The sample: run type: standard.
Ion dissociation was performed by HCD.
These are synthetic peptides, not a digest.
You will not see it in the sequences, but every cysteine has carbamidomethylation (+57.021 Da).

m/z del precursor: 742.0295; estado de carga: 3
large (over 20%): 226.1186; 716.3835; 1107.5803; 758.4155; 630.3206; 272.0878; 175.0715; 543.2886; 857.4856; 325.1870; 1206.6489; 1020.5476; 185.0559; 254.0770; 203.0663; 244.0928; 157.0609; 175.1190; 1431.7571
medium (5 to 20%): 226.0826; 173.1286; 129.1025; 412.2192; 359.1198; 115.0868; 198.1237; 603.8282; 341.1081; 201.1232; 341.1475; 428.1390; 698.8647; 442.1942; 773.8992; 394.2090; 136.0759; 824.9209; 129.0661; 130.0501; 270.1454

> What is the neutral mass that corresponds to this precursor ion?
Taking the proton mass 1.00728 off the m/z and then multiplying by 3 gives 2223.067 Da.

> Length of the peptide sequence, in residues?
Residue count: 21.

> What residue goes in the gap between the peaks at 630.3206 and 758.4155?
A residue mass of 128.0950, that of lysine (K), matches the observed gap of 128.0949.

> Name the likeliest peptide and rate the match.
DSSSSLTDPQVSYVKSPAAER
Match probability: 99%

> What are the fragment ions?
175.12: y1 +R; 543.29: y5; 630.32: y6 +S; 758.42: y7 +K; 857.49: y8 +V; 1020.55: y9 +Y; 1107.58: y10 +S; 1206.65: y11 +V; 603.83: y11^2+; 1431.76: y13 +PQ; 716.38: y13^2+; 773.90: y14^2+ +D; 203.07: b2 +DS; 185.06: b2-18; 272.09: b3-18; 359.12: b4-18; 175.07: a2; 173.13: int. SL-28; 198.12: int. PQ-28; 201.12: int. SL; 226.12: int. PQ; 325.19: int. PQV; 341.15: int. DPQ; 412.22: int. PQVS; 442.19: int. TDPQ; 136.08: imm. Y

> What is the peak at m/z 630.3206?
The identity of the m/z 630.3206 peak is y6: the last 6 residues (SPAAER), charge 1+.